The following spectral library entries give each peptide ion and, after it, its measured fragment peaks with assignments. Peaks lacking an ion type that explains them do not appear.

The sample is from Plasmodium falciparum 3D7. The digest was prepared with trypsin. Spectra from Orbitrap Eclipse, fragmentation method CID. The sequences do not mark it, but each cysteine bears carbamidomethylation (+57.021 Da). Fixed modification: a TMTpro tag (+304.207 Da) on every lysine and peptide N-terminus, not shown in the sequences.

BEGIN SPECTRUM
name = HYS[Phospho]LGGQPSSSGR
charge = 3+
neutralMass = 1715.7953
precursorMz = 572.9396
                    mz  RelativeIntensity (%)             Annotation
--------------------------------------------------------------------
              1029.544                    7.9               b7-H3PO4
               832.391                   17.7                     y9
               814.380                   16.7                 y9-H2O
               775.369                    9.3                     y8
               757.359                    8.4                 y8-H2O
               605.338                    8.4                     b2
               590.289                  100.0                     y6
               564.265                   40.0                   b7^2
               515.276                   91.6             b7-H3PO4^2
               471.724                    7.0                   b5^2
               451.247                   10.3             b6-H3PO4^2
               442.274                   30.7                     b1
               422.736                   12.5             b5-H3PO4^2
               406.205                    9.3                     y4
               394.225                   45.0             b4-H3PO4^2
               337.683                   30.4             b3-H3PO4^2
               303.172                    7.0                   b2^2
               295.648                   12.1                   y6^2
END SPECTRUM
Chance of being right: 95%

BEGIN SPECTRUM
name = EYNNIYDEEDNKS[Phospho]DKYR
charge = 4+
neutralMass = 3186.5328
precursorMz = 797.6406
                    mz  RelativeIntensity (%)             Annotation
--------------------------------------------------------------------
              1590.696                   80.1               b10 iso1
              1589.696                   62.6                    b10
              1216.583                   86.3                     b7
              1161.051                   98.1       b14-H3PO4^2 iso1
              1160.549                   54.6            b14-H3PO4^2
              1103.540                   42.2       b13-H3PO4^2 iso1
              1103.037                   24.0            b13-H3PO4^2
              1076.546                   81.2            y12-H3PO4^2
              1068.531                   29.4                  b12^2
              1005.147                   24.4                  b16^3
               995.013                   48.9            y11-H3PO4^2
               938.495                   59.2                     b5
               937.499                   29.5            y10-H3PO4^2
               825.408                   90.9                     b4
               750.945                   40.9             y7-H3PO4^2
               711.365                   27.6                     b3
               533.626                   33.2                   y7^3
               443.260                   31.1                   y4^2
               434.258                   35.0                     b1
               385.746                  100.0                   y3^2
END SPECTRUM
Chance of being right: 99%

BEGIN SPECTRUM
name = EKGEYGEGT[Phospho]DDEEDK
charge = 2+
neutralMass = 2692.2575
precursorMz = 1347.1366
                    mz  RelativeIntensity (%)             Annotation
--------------------------------------------------------------------
              1869.839                   41.7                    b11
              1827.707                   10.6                    y13
              1771.861                   68.9              b11-H3PO4
              1754.814                   54.2                    b10
              1729.735                   21.3              y13-H3PO4
              1656.835                   64.5              b10-H3PO4
              1641.646                   19.0                    y11
              1543.672                   29.1              y11-H3PO4
              1541.809                   74.5               b9-H3PO4
              1478.585                   14.3                    y10
              1458.773                   11.8                     b8
              1401.750                   81.4                     b7
              1380.609                   28.2              y10-H3PO4
              1272.708                   18.3                     b6
              1215.687                   66.3                     b5
              1194.545                   72.3               y8-H3PO4
              1137.531                   13.2               y7-H3PO4
              1081.522                   18.5            y14-H3PO4^2
              1072.996                   22.8            b14-H3PO4^2
              1054.486                   67.1                     y6
              1052.624                   65.5                     b4
               939.459                  100.0                     y5
               923.581                   14.0                     b3
               921.448                   16.2                 y5-H2O
               866.560                   31.1                     b2
               824.432                   79.4                     y4
               806.423                   36.5                 y4-H2O
               695.389                   15.2                     y3
               566.347                   18.9                     y2
               451.320                   68.8                     y1
END SPECTRUM
Chance of being right: 95%

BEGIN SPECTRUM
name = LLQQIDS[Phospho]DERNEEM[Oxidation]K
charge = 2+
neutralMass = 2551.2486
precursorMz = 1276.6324
                    mz  RelativeIntensity (%)             Annotation
--------------------------------------------------------------------
              1856.933                    9.1              b13-H3PO4
              1667.782                    7.1              y11-H3PO4
              1554.700                   10.2              y10-H3PO4
              1537.656                   29.2                     y9
              1439.676                   46.7               y9-H3PO4
              1370.659                    9.4                     y8
              1328.695                    8.0               b9-H3PO4
              1297.637                    7.0                     b8
              1255.626                   48.3                     y7
              1244.631                  100.0         parent-CH4SO^2
              1238.598                    7.4                 y7-NH3
              1237.613                   15.1                 y7-H2O
              1199.660                   54.2               b8-H3PO4
              1191.629                   21.4               y7-CH4SO
              1126.587                   10.5                     y6
              1084.636                   12.3               b7-H3PO4
              1015.612                   98.9                     b6
               900.584                   17.7                     b5
               787.502                   12.9                     b4
               659.442                   16.4                     b3
               531.383                   11.7                     b2
               451.321                    8.7                     y1
END SPECTRUM
Chance of being right: 99%